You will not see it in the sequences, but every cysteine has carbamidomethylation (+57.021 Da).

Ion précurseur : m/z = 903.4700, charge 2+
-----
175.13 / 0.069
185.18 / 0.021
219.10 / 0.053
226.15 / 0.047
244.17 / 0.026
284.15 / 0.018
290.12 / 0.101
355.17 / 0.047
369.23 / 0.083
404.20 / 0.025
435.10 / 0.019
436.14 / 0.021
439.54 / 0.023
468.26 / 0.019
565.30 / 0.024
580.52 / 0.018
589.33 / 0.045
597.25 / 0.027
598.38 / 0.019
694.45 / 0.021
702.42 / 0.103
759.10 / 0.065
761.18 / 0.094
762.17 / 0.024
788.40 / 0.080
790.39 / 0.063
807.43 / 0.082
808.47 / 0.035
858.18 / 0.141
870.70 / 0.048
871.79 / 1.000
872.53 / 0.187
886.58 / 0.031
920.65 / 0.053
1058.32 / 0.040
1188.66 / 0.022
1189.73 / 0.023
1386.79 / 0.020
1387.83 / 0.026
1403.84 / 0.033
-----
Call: M[Oxidation]AALPEQIEPGAGRPPR
ID confidence: secure
Formula: C77H128N24O24S; Calculated monoisotopic mass: 1804.9254 Da; Error: +0.0 ppm; Cleavages seen: 7 of 16; Organism: Mycolicibacterium smegmatis; Neutral mass: 1804.925 Da; Stretches of unproven order: M1-A2, P5-E6, Q7-E9, P10-R14
Assignments:
- 175.13: y(1)
- 219.10: b(2)
- 290.12: b(3)
- 369.23: y(3)
- 404.20: y(8)(2+)
- 565.30: y(5)-NH3
- 589.33: y(11)(2+)
- 702.42: y(13)(2+)
- 790.39: y(8)-NH3
- 807.43: y(8)
- 808.47: y(8) isotope
- 1386.79: y(13)-NH3
- 1403.84: y(13)

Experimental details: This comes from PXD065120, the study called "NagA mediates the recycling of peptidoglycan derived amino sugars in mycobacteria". Biological source: Mycolicibacterium smegmatis. Conditions of this sample: material: whole cells; medium: Middlebrook 7H9; time: mid-exponential phase (OD600 0.8); genotype: nagA deletion mutant. For digestion, trypsin was used. The mass spectrometer used for acquisition was Orbitrap Fusion. Fragment tolerance: 0.5 m/z.